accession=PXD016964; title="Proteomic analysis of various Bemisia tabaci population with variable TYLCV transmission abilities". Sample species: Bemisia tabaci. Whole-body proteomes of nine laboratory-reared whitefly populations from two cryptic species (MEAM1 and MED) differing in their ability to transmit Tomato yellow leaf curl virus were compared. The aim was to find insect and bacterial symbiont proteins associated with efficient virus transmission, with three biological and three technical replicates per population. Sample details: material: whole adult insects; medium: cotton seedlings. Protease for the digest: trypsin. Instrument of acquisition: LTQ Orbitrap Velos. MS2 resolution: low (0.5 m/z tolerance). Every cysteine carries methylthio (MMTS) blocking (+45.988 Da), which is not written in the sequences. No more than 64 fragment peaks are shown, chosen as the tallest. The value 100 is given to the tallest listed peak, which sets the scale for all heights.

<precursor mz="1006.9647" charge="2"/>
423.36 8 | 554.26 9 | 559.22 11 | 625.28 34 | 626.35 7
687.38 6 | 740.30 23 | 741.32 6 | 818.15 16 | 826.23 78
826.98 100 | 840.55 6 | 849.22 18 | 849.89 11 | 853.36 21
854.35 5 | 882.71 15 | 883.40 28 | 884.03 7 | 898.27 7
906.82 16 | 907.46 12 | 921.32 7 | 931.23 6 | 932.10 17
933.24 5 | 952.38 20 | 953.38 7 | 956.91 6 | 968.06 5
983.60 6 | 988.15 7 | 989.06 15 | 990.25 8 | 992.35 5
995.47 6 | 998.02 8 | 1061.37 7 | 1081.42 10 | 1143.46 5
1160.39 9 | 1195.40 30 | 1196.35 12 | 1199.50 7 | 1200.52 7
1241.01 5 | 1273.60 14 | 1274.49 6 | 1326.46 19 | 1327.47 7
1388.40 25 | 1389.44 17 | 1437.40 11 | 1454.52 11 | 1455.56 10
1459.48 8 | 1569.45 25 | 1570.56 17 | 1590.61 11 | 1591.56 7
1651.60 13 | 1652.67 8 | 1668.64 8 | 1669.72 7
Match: SLDKDQMNEVIDAMFEK
Estimated confidence: 0.99
Modifications: none; Calculated monoisotopic mass: 2011.9231 Da; Matched intensity: 54%; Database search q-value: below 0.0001; Measured neutral mass: 2011.915 Da
Assigned peaks:
423.36 8 [unassigned] | 554.26 9 [y4+] | 559.22 11 [b5+] | 625.28 34 [y5+] | 626.35 7 [y5+ 13C]
687.38 6 [b6+] | 740.30 23 [y6+] | 741.32 6 [y6+ 13C] | 818.15 16 [b7+] | 826.23 78 [unassigned]
826.98 100 [unassigned] | 840.55 6 [unassigned] | 849.22 18 [y14++] | 849.89 11 [unassigned] | 853.36 21 [y7+]
854.35 5 [y7+ 13C] | 882.71 15 [unassigned] | 883.40 28 [unassigned] | 884.03 7 [unassigned] | 898.27 7 [unassigned]
906.82 16 [y15++] | 907.46 12 [unassigned] | 921.32 7 [unassigned] | 931.23 6 [unassigned] | 932.10 17 [b8+]
933.24 5 [b8+ 13C] | 952.38 20 [y8+] | 953.38 7 [y8+ 13C] | 956.91 6 [unassigned] | 968.06 5 [unassigned]
983.60 6 [unassigned] | 988.15 7 [unassigned] | 989.06 15 [unassigned] | 990.25 8 [unassigned] | 992.35 5 [unassigned]
995.47 6 [unassigned] | 998.02 8 [precursor-H2O++] | 1061.37 7 [b9+] | 1081.42 10 [y9+] | 1143.46 5 [b10-NH3+]
1160.39 9 [b10+] | 1195.40 30 [y10+] | 1196.35 12 [y10+ 13C] | 1199.50 7 [unassigned] | 1200.52 7 [unassigned]
1241.01 5 [unassigned] | 1273.60 14 [b11+] | 1274.49 6 [b11+ 13C] | 1326.46 19 [y11+] | 1327.47 7 [y11+ 13C]
1388.40 25 [b12+] | 1389.44 17 [b12+ 13C] | 1437.40 11 [unassigned] | 1454.52 11 [y12+] | 1455.56 10 [y12+ 13C]
1459.48 8 [b13+] | 1569.45 25 [y13+] | 1570.56 17 [y13+ 13C] | 1590.61 11 [b14+] | 1591.56 7 [b14+ 13C]
1651.60 13 [unassigned] | 1652.67 8 [unassigned] | 1668.64 8 [unassigned] | 1669.72 7 [unassigned]